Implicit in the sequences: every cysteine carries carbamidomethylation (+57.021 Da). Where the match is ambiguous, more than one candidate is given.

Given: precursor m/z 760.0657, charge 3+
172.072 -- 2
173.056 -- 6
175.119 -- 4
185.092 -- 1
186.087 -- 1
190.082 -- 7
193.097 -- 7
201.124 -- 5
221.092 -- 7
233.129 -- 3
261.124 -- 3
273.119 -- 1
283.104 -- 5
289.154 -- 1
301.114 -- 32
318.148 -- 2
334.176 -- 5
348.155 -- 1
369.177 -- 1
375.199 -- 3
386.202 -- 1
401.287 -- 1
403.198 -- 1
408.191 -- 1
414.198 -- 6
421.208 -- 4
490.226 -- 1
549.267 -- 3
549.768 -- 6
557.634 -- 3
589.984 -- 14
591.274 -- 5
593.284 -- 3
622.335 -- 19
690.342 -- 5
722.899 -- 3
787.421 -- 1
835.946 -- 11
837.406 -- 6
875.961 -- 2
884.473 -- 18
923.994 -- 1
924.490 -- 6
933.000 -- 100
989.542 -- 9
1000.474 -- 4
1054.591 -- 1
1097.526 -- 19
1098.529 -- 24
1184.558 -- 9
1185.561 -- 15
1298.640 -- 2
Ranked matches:
1. DGQLPPPEFSRPEVAQELIR (prob. 99%)
Precursor mass error: -0.0 ppm
Bonds covered: 10 of 19
Organism: Synechocystis sp.
Precursor neutral mass: 2277.175 Da
Residues the ladder does not order: D1-G2, F9-R11, P12-E17
Peaks accounted for: 173.056 -> b2, 175.119 -> y1, 186.087 -> int(GQ), 273.119 -> a3, 283.104 -> b3-H2O, 301.114 -> b3, 386.202 -> a4, 401.287 -> y3, 414.198 -> b4, 591.274 -> b6-NH3, 722.899 -> y12++, 787.421 -> y13++, 835.946 -> y14++, 875.961 -> y15-NH3++, 884.473 -> y15++, 923.994 -> y16-H2O++, 924.490 -> y16-NH3++, 933.000 -> y16++, 989.542 -> y17++, 1054.591 -> y9
Likely interfering peptide: GYISPYFVTDAER, charge 2, m/z 759.37; its peaks: 221.092 -> b2, 334.176 -> b3, 375.199 -> y3, 421.208 -> b4, 490.226 -> y4, 690.342 -> y6, 837.406 -> y7, 1000.474 -> y8, 1097.526 -> y9, 1184.558 -> y10

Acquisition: Species sampled: Synechocystis sp. PCC 6803 substr. GT-I. Sample details: strain: PCC 6803 substrain GT-I; material: cells; medium: BG-11; setting: turbidostat photobioreactor, artificial day-night light regime, 7% CO2. Digested with trypsin. Precursors were fragmented using HCD; instrument: Q Exactive HF.